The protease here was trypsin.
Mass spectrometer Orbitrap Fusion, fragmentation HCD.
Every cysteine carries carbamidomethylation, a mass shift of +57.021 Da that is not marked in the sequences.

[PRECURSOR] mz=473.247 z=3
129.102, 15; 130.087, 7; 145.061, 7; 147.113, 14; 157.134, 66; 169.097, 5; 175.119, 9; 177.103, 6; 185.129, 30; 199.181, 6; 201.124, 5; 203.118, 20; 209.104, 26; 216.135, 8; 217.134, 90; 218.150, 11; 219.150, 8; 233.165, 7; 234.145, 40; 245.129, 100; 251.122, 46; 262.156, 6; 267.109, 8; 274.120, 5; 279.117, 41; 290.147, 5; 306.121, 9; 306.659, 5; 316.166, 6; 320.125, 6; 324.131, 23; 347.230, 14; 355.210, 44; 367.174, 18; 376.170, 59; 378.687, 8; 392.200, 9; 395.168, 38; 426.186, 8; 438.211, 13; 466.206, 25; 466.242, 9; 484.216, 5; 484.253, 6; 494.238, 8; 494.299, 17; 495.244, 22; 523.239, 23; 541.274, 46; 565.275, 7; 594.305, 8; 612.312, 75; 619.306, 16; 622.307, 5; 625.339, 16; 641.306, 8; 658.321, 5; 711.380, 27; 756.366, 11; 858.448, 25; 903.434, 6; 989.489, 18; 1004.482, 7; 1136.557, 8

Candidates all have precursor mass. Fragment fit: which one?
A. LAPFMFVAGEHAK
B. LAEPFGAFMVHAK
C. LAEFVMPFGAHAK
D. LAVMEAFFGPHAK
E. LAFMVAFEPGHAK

(A)
The b and y ions that match come to 13 for A, 4 for B, 4 for C, 4 for D and 4 for E.

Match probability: 0.99
Annotated peaks:
y1+: 147.113
y2+: 218.150
y3+: 355.210
y4+: 484.253
y5+: 541.274
y6+: 612.312
y6++: 306.659
y7+: 711.380
y8+: 858.448
y9+: 989.489
y9++: 495.244
y10+: 1136.557
b2+: 185.129
y1-H2O+: 129.102
y1-NH3+: 130.087
y2-NH3+: 201.124
y4-H2O+: 466.242
y6-H2O+: 594.305
a2+: 157.134
internal GEH-H2O: 306.121
internal APF: 316.166
internal GEH: 324.131
internal PFM: 376.170
internal AGEH: 395.168
internal FMF: 426.186
internal PFMF: 523.239
internal PFMFV: 622.307